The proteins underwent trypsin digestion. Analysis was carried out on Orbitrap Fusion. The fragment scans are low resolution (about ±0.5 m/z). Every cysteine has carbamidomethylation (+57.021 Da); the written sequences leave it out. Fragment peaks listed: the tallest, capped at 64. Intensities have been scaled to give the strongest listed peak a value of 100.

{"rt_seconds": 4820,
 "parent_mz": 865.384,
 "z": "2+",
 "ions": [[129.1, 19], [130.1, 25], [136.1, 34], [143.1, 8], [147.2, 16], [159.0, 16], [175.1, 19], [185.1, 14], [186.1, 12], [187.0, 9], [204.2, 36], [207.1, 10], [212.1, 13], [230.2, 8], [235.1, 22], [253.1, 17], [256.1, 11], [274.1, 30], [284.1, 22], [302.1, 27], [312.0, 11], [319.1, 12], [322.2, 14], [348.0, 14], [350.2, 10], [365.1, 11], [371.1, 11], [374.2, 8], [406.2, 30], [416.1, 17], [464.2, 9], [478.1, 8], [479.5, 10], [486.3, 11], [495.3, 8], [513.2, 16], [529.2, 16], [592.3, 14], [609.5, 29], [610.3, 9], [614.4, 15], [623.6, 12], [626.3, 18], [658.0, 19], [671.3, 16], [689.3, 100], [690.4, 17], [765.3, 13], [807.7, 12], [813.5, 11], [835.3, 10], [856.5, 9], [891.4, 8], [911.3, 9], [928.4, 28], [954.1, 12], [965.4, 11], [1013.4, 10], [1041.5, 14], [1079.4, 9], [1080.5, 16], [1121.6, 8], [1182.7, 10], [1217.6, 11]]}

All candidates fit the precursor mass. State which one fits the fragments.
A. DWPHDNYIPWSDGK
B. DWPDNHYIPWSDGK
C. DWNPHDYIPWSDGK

Option C.

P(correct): 0.99
Peak assignments: 129.1 -> y1-H2O+, 130.1 -> y1-NH3+, 136.1 -> Y immonium, 147.2 -> y1+, 159.0 -> W immonium, 204.2 -> y2+, 274.1 -> a2+, 284.1 -> b2-H2O+, 302.1 -> b2+, 319.1 -> y3+, 406.2 -> y4+, 416.1 -> b3+, 495.3 -> b4-H2O+, 513.2 -> b4+, 592.3 -> y5+, 609.5 -> y10++, 658.0 -> y11++, 671.3 -> y6-H2O+, 689.3 -> y6+, 690.4 -> y6+ M+1, 765.3 -> b6+, 856.5 -> parent-H2O++, 911.3 -> b7-NH3+, 928.4 -> b7+, 965.4 -> y8+, 1041.5 -> b8+, 1080.5 -> y9+, 1217.6 -> y10+